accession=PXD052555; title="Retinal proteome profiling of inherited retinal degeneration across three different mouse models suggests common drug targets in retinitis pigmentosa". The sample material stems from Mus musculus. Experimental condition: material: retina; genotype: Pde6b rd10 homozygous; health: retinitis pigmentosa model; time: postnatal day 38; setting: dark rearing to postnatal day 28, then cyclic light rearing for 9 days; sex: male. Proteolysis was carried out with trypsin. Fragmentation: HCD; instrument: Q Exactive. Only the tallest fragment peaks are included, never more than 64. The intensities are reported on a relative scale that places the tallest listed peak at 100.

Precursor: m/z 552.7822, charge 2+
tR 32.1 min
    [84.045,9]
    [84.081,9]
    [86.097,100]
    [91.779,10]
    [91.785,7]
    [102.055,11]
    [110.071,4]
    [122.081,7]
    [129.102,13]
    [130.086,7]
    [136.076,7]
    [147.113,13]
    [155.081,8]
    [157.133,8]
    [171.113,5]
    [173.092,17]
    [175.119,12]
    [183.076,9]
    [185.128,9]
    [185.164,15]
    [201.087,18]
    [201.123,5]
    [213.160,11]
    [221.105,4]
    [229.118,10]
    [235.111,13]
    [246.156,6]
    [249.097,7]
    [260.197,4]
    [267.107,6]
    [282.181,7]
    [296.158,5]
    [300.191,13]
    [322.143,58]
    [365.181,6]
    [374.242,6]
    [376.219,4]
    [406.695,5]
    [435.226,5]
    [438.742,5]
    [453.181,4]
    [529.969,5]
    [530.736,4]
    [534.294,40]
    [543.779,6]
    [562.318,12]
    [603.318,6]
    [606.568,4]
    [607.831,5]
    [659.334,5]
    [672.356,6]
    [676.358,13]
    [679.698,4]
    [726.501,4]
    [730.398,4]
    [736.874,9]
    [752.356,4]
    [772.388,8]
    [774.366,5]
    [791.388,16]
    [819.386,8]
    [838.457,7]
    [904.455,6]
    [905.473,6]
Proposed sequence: EALDNSTNLK
Conf.: 99%
Molecular formula: C45H77N13O19
Calculated monoisotopic mass: 1103.5459 Da
Precursor error: +3.6 ppm
Share of listed intensity explained: 41%
Backbone bonds with an ion: 7 of 9
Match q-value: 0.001
Measured neutral mass: 1103.550 Da
Ion assignments:
    [84.045,9] "imm. E-H2O"
    [84.081,9] "imm. K-NH3"
    [86.097,100] "imm. L/I"
    [91.779,10] "?"
    [91.785,7] "?"
    [102.055,11] "a1"
    [110.071,4] "?"
    [122.081,7] "?"
    [129.102,13] "y1-H2O"
    [130.086,7] "y1-NH3"
    [136.076,7] "?"
    [147.113,13] "y1"
    [155.081,8] "?"
    [157.133,8] "?"
    [171.113,5] "?"
    [173.092,17] "a2"
    [175.119,12] "?"
    [183.076,9] "b2-H2O"
    [185.128,9] "?"
    [185.164,15] "?"
    [201.087,18] "b2"
    [201.123,5] "?"
    [213.160,11] "?"
    [221.105,4] "?"
    [229.118,10] "?"
    [235.111,13] "?"
    [246.156,6] "?"
    [249.097,7] "?"
    [260.197,4] "y2"
    [267.107,6] "?"
    [282.181,7] "?"
    [296.158,5] "b3-H2O"
    [300.191,13] "?"
    [322.143,58] "?"
    [365.181,6] "?"
    [374.242,6] "y3"
    [376.219,4] "?"
    [406.695,5] "?"
    [435.226,5] "?"
    [438.742,5] "?"
    [453.181,4] "?"
    [529.969,5] "?"
    [530.736,4] "?"
    [534.294,40] "?"
    [543.779,6] "precursor-H2O^2+"
    [562.318,12] "y5"
    [603.318,6] "?"
    [606.568,4] "?"
    [607.831,5] "?"
    [659.334,5] "y6-NH3"
    [672.356,6] "?"
    [676.358,13] "y6"
    [679.698,4] "?"
    [726.501,4] "?"
    [730.398,4] "?"
    [736.874,9] "?"
    [752.356,4] "?"
    [772.388,8] "?"
    [774.366,5] "y7-NH3"
    [791.388,16] "y7"
    [819.386,8] "?"
    [838.457,7] "?"
    [904.455,6] "?"
    [905.473,6] "?"